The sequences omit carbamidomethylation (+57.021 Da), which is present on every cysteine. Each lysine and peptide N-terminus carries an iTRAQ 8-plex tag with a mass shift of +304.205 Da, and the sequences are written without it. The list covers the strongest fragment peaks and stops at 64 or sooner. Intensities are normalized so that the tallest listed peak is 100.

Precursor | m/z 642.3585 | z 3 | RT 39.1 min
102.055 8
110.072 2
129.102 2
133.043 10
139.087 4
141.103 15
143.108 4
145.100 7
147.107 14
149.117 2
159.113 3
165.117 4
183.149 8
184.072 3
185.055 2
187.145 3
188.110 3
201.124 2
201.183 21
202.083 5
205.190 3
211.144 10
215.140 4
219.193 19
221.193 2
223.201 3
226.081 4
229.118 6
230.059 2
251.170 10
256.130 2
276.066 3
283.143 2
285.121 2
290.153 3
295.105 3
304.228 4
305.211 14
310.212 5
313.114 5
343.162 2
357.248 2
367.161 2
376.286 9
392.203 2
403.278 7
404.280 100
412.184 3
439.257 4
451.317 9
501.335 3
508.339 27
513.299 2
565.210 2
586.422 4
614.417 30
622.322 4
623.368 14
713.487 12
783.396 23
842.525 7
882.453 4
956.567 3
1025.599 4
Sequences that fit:
1) VPIVENSVCDGK (confidence 0.99)
PTMs: only the fixed ones; Calculated mass: 1924.0549 Da; Error: -0.6 ppm; Matched intensity: 65%; Bond coverage: 11 of 11; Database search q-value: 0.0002; Precursor neutral mass: 1924.054 Da; Stretches of unproven order: none
Explained peaks: 451.32 = y1, 508.34 = y2, 623.37 = y3, 783.40 = y4, 392.20 = y4++, 882.45 = y5, 404.28 = b1, 501.34 = b2, 614.42 = b3, 713.49 = b4, 842.53 = b5, 956.57 = b6, 1025.60 = b7-H2O, 376.29 = a1, 586.42 = a3, 183.15 = PI-CO internal, 184.07 = NS-H2O internal, 201.12 = VE-CO internal, 202.08 = NS internal, 211.14 = PI internal, 229.12 = VE internal, 276.07 = CD internal, 310.21 = PIV internal, 343.16 = VEN internal, 439.26 = PIVE internal, 102.06 = imm. E, 133.04 = imm. C(cam), 305.21 = tag ion

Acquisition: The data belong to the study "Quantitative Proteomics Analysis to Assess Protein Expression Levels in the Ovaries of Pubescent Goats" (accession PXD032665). Sample organism: Capra hircus. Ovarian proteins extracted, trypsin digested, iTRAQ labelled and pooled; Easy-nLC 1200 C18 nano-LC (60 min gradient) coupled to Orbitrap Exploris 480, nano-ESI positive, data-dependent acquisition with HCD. Sample conditions: strain: Anhui white goat; material: ovary; itraq mix: prepubertal and pubertal ovaries. The enzyme used for digestion was trypsin.